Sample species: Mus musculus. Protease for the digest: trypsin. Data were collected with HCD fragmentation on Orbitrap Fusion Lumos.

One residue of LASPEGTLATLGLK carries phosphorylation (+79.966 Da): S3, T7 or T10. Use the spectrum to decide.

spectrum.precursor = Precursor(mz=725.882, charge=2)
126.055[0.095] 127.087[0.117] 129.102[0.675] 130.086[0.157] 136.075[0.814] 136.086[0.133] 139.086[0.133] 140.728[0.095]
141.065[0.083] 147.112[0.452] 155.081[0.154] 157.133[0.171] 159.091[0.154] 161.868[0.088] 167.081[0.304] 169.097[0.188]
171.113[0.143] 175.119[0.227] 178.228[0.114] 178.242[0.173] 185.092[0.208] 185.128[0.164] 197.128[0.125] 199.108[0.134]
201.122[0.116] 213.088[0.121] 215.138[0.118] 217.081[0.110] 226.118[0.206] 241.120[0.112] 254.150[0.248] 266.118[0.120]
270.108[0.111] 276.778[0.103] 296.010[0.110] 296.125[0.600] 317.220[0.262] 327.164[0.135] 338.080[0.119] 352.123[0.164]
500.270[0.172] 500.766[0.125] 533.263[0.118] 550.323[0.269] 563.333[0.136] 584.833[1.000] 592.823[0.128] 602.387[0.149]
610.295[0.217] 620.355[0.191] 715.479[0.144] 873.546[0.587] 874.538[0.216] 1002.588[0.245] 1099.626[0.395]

The modification resides on S3; written in full, LAS(ph)PEGTLATLGLK. Ion evidence (y11++ at 550.323, y9 at 873.546 and y11 at 1099.626) fits S3, not T7. y11++ at 550.323, y9 at 873.546 and y11 at 1099.626 can be matched with the modification on S3, but not with it on T10.

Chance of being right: 99%
Ion assignments: 584.83 [y12-H3PO4++], 129.10 [y1-H2O], 873.55 [y9], 147.11 [y1], 1099.63 [y11], 550.32 [y11++], 317.22 [y3], 254.15 [b3-H3PO4], 1002.59 [y10], 620.36 [y13-H3PO4++], 157.13 [a2], 185.13 [b2], 352.12 [b3], 130.09 [y1-NH3], 602.39 [y6], 715.48 [y7]